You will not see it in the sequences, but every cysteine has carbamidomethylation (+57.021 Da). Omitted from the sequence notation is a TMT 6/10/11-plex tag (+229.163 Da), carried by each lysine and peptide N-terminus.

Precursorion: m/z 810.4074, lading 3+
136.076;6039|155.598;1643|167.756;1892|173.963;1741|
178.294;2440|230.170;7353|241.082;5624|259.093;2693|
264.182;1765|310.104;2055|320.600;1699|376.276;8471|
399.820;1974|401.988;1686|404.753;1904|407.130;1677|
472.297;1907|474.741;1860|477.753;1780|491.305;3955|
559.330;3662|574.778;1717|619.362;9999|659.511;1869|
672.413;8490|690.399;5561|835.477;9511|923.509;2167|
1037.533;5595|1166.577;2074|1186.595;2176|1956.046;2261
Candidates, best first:
* LESLYSDEEEESVAGADK	99%
Formula: C98[13C]8H167N21[15N]2O41
Calculated monoisotopic mass: 2428.1899 Da
Mass error: +4.3 ppm
Bond coverage: 10 of 17
Source protein: Solute carrier family 12 member 4 (Slc12a4, Q9JIS8)
Location: 962-979
Organism: Mus musculus
Order not fixed by the main ion series: L1-E2, S6-D7, E9-V13, G15-A16
Marked peaks: 136.076 imm Y, 230.170 intact tag, 241.082 internal EE-H2O, 259.093 internal EE, 376.276 y1, 472.297 b2, 491.305 y2, 559.330 b3, 619.362 y4, 672.413 b4, 690.399 y5, 835.477 b5, 1037.533 b7, 1166.577 b8

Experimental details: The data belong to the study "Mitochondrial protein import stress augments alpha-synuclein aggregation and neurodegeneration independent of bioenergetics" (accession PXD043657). Species sampled: Mus musculus. Recorded for this sample: material: spinal cord, Triton X-100 insoluble fraction; extract: 0.5% Triton X-100 insoluble fraction. Digestion of the proteins employed trypsin. For these measurements the instrument was Orbitrap Fusion Lumos.